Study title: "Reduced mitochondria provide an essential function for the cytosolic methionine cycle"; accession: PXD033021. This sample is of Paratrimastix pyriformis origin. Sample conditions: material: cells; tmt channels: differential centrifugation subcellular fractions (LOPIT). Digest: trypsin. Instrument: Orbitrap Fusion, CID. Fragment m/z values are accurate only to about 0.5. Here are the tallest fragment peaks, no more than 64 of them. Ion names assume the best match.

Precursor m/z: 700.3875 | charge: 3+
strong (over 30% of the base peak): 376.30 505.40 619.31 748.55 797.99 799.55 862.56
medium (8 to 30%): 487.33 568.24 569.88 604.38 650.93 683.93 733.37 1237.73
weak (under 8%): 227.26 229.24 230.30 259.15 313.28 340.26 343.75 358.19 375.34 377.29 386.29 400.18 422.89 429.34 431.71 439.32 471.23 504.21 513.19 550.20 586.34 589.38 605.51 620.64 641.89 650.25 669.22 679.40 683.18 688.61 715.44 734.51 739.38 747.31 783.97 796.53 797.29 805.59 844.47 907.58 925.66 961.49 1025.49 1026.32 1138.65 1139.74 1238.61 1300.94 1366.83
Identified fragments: 797.99 -> b12++, 505.40 -> y2, 748.55 -> b11++, 799.55 -> b5, 862.56 -> y5, 619.31 -> b9++, 376.30 -> y1, 604.38 -> y3, 569.88 -> b8++, 683.93 -> b10++, 650.93 -> y9++, 733.37 -> y4, 1237.73 -> b9, 487.33 -> y2-H2O, 589.38 -> b3, 1138.65 -> b8, 1025.49 -> b7, 586.34 -> y3-H2O, 377.29 -> y1 iso1, 641.89 -> y9-H2O++, 429.34 -> b2, 734.51 -> y4 iso1, 605.51 -> y3 iso1, 844.47 -> y5-H2O, 1366.83 -> b10, 1238.61 -> b9 iso1, 715.44 -> y4-H2O, 961.49 -> y6, 431.71 -> y5++, 1139.74 -> b8 iso1, 1026.32 -> b7 iso1
Peptide candidates:
#1 [TMT6plex]-AQC[Carbamidomethyl]PIPELVEEVEK[TMT6plex], 99%
Modified residues: a TMT 6/10/11-plex tag on the N-terminus, carbamidomethylation on C3 and a TMT 6/10/11-plex tag on K14
Calculated monoisotopic mass: 2098.1386 Da
Mass error: +1.0 ppm
Cleavages seen: 10 of 13
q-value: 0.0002
Protein match: Clathrin heavy chain (PAPYR_10260, A0ABQ8U846)
Position in protein: 831-844
Organism: Paratrimastix pyriformis
Measured neutral mass: 2098.141 Da